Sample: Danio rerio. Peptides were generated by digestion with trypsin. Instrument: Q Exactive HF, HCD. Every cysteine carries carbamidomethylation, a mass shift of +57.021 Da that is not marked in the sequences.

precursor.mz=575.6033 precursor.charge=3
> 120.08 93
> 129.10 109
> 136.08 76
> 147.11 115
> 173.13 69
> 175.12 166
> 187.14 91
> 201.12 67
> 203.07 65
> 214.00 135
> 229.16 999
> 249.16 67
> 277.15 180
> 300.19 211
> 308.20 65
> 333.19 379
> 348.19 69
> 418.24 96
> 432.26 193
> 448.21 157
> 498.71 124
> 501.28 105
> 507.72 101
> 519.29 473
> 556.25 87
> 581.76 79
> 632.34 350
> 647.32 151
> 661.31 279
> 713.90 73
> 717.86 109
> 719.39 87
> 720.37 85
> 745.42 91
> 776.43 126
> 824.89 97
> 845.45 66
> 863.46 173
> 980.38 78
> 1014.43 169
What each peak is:
175.12,y1 +R
333.19,y3 +GT
448.21,y4 +D
632.34,y6 +LA
745.42,y7 +I
980.38,b8
187.14,a2
Possible identities: {"TLCM(ox)NSEQILADGTR": "90%"}
Modifications: oxidation on M4; Molecular formula: C68H117N21O27S2; Calculated mass: 1723.7869 Da; Precursor mass error: +0.7 ppm; Bonds covered: 5 of 14; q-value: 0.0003; Taxon: Danio rerio; Measured neutral mass: 1723.788 Da; Order not fixed by the main ion series: T1-Q8, L10-A11, G13-T14